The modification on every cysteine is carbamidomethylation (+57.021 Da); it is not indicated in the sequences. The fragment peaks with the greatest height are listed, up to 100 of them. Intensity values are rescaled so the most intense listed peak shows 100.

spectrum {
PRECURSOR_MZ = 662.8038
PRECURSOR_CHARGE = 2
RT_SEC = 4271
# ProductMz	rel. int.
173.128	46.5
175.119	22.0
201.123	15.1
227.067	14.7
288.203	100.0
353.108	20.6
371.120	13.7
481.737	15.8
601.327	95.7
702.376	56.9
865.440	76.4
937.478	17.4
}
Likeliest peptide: EDGSAYTPTDLR, probability 90%
Modifications: none
Molecular formula: C55H85N15O23
Calculated monoisotopic mass: 1323.5943 Da
Precursor error: -0.9 ppm
Intensity explained: 77%
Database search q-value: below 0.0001
Protein: Resistance-Nodulation-Cell Division (RND) divalent metal cation efflux transporter CzcA (czcA, Q9I0W2)
Location: 153-164
Observed mass: 1323.593 Da
Assignments: y2 (288.203); y5 (601.327); y7 (865.440); y6 (702.376); y1 (175.119); b2-H2O (227.067); b4-H2O (371.120)

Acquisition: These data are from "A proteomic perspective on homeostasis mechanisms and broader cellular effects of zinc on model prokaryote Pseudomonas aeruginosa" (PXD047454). This sample is of Pseudomonas aeruginosa PAO1 origin. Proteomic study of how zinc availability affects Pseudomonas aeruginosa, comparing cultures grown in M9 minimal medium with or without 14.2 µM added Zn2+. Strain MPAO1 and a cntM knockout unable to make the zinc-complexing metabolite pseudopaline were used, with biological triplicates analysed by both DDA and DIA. Sample details: material: cells; medium: M9 minimal medium; time: 16 h (mid-log phase). The peptides come from proteins digested with trypsin. MS instrument: Q Exactive.